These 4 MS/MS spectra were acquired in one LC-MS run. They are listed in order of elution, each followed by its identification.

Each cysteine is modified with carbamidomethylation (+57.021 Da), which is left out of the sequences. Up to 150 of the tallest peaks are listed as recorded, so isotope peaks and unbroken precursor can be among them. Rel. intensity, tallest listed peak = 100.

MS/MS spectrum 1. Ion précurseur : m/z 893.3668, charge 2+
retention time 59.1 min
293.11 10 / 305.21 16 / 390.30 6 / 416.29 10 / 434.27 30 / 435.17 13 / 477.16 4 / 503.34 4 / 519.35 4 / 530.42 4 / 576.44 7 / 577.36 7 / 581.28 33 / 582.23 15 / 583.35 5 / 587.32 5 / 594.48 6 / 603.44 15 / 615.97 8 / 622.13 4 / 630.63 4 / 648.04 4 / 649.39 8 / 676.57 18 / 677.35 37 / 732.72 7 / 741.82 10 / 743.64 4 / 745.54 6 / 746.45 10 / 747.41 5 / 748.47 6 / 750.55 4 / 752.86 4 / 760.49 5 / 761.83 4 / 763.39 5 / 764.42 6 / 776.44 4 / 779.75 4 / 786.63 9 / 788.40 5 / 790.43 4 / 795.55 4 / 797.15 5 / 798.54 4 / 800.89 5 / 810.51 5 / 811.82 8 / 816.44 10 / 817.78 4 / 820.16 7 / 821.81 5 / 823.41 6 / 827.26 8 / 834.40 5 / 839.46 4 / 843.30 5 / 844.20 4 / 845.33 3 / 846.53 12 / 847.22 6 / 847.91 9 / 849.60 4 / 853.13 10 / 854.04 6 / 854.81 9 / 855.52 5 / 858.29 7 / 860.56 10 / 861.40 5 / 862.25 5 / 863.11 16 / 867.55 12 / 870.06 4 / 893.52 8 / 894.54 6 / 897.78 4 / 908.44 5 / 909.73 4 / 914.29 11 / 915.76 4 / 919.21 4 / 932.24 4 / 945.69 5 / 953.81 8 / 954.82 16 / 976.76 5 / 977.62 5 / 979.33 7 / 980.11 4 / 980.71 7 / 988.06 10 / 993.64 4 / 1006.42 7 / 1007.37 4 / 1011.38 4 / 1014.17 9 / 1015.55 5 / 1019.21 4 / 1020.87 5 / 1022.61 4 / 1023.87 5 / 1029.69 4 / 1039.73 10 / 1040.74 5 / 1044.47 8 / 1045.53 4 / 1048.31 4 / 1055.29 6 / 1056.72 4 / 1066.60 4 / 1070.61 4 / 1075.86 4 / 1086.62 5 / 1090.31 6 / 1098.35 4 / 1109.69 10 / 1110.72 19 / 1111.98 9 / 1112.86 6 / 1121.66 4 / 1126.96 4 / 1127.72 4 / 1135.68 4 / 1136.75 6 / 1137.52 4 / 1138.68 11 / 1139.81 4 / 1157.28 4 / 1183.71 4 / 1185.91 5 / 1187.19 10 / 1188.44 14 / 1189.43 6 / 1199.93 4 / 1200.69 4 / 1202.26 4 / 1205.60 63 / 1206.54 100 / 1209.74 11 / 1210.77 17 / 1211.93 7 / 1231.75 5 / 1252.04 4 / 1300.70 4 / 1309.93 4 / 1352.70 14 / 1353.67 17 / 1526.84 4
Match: [Formyl]-IYEFPETDDEEENK (high)
Molecular formula: C77H108N16O33
Intensity explained: 22%
Backbone bonds with an ion: 8 of 13
Fragment assignments: 1205.60 is y10, 581.28 is b4, 434.27 is b3, 305.21 is b2, 582.23 is b4+i, 603.44 is y10^2, 1188.44 is y10-NH3, 1352.70 is y11, 1138.68 is b9, 746.45 is y6-NH3, 416.29 is b3-H2O, 1189.43 is y10-NH3+i, 390.30 is y3, 763.39 is y6, 747.41 is y6-NH3+i, 908.44 is b7, 519.35 is y4, 1139.81 is b9+i

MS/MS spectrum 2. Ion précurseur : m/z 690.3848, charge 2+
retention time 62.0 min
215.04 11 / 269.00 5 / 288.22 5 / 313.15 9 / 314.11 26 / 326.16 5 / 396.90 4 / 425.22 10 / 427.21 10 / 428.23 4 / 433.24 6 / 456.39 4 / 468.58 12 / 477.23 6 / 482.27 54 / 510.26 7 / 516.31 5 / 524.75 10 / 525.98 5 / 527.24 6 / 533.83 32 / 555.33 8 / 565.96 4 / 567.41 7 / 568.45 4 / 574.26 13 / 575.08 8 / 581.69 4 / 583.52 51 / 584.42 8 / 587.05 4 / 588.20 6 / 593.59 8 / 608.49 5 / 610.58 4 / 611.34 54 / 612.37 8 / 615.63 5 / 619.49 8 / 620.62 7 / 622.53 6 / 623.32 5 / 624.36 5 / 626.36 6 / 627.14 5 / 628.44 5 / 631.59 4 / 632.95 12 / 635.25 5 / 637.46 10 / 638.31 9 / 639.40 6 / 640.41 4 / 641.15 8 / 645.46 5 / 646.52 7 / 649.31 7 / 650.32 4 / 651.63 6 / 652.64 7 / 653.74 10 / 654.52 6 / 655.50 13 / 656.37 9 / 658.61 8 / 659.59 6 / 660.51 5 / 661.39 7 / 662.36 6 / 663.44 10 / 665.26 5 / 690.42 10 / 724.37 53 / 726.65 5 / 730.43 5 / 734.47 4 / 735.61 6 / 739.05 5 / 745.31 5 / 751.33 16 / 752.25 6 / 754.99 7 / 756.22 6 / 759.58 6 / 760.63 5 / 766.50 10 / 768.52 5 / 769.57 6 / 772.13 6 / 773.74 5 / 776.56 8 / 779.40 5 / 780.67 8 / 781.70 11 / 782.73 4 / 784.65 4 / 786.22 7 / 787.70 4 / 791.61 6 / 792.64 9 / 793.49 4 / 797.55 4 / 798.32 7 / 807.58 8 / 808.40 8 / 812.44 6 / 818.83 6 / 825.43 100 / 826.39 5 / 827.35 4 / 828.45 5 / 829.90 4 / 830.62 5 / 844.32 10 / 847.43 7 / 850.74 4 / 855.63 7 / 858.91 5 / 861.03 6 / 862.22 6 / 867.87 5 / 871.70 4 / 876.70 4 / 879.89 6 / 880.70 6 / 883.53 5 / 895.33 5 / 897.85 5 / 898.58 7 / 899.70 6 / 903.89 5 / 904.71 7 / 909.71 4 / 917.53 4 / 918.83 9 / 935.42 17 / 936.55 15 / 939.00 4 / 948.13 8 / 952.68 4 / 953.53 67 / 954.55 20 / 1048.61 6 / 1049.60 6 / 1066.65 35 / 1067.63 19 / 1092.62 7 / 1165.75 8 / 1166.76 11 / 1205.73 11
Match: N[Deamidated]VVLQTLEGHLR (very high)
Molecular formula: C60H102N18O19
Intensity explained: 44%
Backbone bonds with an ion: 11 of 11
Fragment assignments: 825.43 is y7, 953.53 is y8, 611.34 is y5, 482.27 is y4, 724.37 is y6, 583.52 is y10^2, 1066.65 is y9, 533.83 is y9^2, 314.11 is b3, 954.55 is y8+i, 1067.63 is y9+i, 632.95 is y11^2, 1205.73 is b11, 215.04 is b2, 427.21 is b4, 425.22 is y3, 656.37 is b6, 1165.75 is y10, 808.40 is y7-NH3, 612.37 is y5+i, 555.33 is b5, 1092.62 is b10, 1049.60 is y9-NH3, 1048.61 is y9-H2O, 826.39 is y7+i, 288.22 is y2

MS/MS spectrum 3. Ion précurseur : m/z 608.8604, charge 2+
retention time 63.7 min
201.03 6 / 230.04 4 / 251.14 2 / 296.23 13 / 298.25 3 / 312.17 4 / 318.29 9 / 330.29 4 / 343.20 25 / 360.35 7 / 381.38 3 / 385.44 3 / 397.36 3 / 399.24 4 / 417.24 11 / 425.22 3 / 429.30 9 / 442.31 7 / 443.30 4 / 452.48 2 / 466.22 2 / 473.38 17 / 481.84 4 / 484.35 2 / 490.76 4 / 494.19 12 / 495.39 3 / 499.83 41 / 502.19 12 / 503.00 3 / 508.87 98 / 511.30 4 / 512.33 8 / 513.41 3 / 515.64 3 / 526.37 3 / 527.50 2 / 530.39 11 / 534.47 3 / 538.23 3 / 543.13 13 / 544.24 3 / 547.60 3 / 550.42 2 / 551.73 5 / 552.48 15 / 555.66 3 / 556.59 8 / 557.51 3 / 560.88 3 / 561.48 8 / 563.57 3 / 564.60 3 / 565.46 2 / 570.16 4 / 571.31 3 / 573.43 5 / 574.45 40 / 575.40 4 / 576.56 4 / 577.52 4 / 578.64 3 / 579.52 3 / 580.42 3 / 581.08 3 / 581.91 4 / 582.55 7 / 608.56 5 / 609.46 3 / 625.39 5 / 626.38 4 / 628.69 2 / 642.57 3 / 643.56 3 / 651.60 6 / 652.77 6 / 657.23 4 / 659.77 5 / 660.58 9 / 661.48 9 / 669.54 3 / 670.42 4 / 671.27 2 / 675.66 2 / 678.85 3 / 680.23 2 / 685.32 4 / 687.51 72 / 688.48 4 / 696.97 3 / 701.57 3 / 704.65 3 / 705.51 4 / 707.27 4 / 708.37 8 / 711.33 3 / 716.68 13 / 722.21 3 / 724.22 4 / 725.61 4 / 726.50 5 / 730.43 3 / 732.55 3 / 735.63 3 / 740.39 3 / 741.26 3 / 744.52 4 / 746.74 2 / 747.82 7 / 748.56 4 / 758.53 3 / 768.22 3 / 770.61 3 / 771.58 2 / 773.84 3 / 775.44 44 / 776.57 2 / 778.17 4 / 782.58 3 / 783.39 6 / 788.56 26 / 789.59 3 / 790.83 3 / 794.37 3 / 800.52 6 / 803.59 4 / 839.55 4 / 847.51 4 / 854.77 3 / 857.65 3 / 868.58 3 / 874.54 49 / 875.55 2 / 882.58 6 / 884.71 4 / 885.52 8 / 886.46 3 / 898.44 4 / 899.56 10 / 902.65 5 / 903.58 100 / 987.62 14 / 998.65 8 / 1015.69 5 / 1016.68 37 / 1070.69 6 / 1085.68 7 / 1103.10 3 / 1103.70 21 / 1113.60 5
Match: ISLN[Deamidated]TLTLNVK (very high)
Molecular formula: C54H97N13O18
Intensity explained: 50%
Backbone bonds with an ion: 9 of 10
Fragment assignments: 903.58 is y8, 508.87 is y9^2, 687.51 is y6, 499.83 is y9-H2O^2, 574.45 is y5, 1016.68 is y9, 788.56 is y7, 343.20 is y3-NH3, 1103.70 is y10, 473.38 is y4, 552.48 is y10^2, 296.23 is b3-H2O, 530.39 is b5, 429.30 is b4, 885.52 is y8-H2O, 998.65 is y9-H2O, 512.33 is b5-H2O, 1085.68 is y10-H2O, 360.35 is y3, 1070.69 is b10, 625.39 is b6-H2O, 726.50 is b7-H2O, 575.40 is y5+i, 839.55 is b8-H2O, 688.48 is y6+i, 744.52 is b7, 669.54 is y6-H2O, 857.65 is b8, 789.59 is y7+i

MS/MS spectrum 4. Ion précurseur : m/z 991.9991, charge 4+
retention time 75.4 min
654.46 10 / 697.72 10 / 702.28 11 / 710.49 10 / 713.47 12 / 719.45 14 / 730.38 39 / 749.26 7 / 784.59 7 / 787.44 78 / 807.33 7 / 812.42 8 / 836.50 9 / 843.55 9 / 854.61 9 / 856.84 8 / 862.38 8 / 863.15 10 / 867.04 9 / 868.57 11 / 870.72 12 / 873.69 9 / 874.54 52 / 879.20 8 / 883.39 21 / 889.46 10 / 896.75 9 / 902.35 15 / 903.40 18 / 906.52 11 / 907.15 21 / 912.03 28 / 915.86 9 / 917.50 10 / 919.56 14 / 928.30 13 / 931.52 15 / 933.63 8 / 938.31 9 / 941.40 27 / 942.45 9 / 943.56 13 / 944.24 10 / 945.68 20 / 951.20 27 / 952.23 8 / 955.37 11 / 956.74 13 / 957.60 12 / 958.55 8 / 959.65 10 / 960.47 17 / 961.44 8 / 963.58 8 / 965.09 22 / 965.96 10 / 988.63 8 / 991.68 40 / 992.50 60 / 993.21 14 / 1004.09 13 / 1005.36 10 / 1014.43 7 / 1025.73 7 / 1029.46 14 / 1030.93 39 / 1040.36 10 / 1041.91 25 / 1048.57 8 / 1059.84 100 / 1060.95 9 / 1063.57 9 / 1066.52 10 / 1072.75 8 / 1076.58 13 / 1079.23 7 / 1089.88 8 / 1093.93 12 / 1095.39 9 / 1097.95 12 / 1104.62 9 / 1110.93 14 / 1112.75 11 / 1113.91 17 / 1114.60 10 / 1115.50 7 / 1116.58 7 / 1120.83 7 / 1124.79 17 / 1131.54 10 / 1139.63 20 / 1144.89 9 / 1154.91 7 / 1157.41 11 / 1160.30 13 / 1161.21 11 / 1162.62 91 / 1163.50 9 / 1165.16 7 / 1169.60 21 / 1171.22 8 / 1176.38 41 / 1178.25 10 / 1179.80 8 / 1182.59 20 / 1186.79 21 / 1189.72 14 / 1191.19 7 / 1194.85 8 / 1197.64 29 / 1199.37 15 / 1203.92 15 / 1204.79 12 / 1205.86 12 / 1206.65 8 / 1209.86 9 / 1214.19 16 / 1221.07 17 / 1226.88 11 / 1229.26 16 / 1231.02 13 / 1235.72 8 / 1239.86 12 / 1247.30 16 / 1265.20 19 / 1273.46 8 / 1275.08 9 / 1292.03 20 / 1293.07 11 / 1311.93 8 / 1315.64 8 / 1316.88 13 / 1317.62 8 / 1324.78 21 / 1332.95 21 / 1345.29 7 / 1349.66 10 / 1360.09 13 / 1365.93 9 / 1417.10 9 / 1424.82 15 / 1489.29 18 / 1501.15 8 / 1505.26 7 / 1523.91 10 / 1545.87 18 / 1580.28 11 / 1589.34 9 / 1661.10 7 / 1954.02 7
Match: AEAFQMYQEAAQLDMLLEKLPQVAEEISGPLTSANK isolated at M+1 (high)
Molecular formula: C174H279N43O58S2
Intensity explained: 18%
Backbone bonds with an ion: 9 of 35
Fragment assignments: 1162.62 is b20^2, 787.44 is y8, 874.54 is y9, 730.38 is y7, 1324.78 is b23^2, 1169.60 is b10, 1545.87 is b27^2, 1489.29 is b26^2 or y28-H2O^2, 1424.82 is b25^2 or y27-H2O^2, 1316.88 is y13, 1275.08 is b22^2, 1589.34 is b28^2, 1954.02 is b17, 1116.58 is y11

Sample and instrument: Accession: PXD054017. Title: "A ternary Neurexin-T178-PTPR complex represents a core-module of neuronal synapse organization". The study covers Mus musculus and Rattus norvegicus. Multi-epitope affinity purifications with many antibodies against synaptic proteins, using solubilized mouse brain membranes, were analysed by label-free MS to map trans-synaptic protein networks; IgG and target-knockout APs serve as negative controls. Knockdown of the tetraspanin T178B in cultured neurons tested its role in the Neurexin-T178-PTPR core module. Brain or neuron membrane fractions solubilized in CL-91, affinity-purified, run briefly on SDS-PAGE, lanes cut in two sections, in-gel trypsin digest; nanoLC C18, acetic acid/acetonitrile gradient, Orbitrap Elite (CID top10) or Q Exactive HF-X (HCD top25), positive mode. The proteins had been digested by trypsin. Fragmentation type: CID. Fragment tolerance: 0.5 m/z.